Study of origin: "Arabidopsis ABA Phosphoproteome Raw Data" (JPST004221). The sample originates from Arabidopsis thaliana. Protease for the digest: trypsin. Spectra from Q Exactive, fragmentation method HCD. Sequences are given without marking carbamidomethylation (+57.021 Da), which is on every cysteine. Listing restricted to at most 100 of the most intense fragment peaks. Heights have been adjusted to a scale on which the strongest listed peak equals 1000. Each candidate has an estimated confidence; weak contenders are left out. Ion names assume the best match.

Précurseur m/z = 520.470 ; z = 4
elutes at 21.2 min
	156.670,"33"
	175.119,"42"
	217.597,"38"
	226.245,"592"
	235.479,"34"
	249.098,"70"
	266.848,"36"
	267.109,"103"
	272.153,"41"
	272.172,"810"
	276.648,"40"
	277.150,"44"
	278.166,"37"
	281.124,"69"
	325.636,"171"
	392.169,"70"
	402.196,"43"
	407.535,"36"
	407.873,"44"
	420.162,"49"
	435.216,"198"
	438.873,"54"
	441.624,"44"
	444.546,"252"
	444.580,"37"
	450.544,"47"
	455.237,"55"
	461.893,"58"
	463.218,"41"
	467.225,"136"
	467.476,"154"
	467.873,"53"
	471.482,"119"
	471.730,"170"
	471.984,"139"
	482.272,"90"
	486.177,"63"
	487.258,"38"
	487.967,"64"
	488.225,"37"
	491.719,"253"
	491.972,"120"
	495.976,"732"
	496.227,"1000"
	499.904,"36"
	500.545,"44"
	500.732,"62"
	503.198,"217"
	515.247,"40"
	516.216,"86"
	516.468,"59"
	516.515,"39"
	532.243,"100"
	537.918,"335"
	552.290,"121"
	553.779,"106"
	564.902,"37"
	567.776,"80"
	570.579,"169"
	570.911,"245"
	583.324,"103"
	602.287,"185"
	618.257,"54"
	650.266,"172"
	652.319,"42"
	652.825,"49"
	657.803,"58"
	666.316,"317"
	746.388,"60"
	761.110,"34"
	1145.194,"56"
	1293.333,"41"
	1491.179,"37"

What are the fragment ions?
y1 +R at 175.119, y2 +P at 272.172, y5 +PNS(+79.97) at 650.266, y5²⁺ at 325.636, b4 at 482.272, b5 +T at 583.324, b6 +Y at 746.388, b9²⁺ +HNH at 567.776, y4-H3PO4 at 455.237, y5-H3PO4 at 552.290, y5-H3PO4²⁺ at 276.648, y10-H3PO4²⁺ at 618.257, b10-H3PO4²⁺ at 602.287, b11-H3PO4²⁺ at 666.316, p-H3PO4⁴⁺ at 495.976, p-NH3⁴⁺ at 516.216, p-H3PO4⁴⁺ M+1 at 496.227, p-NH3⁴⁺ M+1 at 516.468

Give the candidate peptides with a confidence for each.
IRPDTYHNHS(+79.97)QPNS(+79.97)PR, 99%

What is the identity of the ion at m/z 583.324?
Assignment for m/z 583.324: b5, i.e. the first 5 residues (IRPDT), charge 1+.